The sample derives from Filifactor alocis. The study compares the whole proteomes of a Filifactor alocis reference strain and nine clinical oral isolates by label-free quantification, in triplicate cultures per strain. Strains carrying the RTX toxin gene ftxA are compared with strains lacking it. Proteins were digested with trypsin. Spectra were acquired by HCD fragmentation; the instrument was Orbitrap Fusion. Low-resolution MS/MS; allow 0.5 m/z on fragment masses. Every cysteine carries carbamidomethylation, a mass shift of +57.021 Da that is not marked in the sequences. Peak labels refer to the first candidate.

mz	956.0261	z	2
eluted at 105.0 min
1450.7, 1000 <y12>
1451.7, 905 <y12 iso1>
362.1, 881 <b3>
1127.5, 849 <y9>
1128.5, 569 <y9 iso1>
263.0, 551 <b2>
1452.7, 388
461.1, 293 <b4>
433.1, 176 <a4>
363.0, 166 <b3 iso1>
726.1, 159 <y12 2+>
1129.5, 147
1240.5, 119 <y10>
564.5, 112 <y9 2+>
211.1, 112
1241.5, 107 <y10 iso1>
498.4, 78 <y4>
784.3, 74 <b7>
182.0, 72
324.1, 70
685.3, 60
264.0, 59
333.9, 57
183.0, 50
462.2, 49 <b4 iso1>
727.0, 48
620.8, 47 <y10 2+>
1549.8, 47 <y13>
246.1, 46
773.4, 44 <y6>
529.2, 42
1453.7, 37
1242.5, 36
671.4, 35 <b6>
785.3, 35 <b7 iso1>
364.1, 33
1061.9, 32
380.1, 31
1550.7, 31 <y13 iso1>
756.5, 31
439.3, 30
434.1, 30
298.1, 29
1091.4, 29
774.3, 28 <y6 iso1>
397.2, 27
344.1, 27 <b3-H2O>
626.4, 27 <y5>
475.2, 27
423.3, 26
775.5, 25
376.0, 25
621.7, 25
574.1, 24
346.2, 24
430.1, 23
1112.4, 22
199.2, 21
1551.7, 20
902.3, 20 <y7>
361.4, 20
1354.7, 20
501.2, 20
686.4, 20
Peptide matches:
* DM[Oxidation]VVPLLPQEFQPLIR (0.99)
PTMs: oxidation on M2; Elemental formula: C88H143N21O24S; Precursor error: +2.1 ppm; Intensity explained: 78%; Source protein: Poly(3-hydroxyalkanoate) polymerase subunit PhaE (phaE, D6GU10); Position in protein: 160-175; Taxon: Filifactor alocis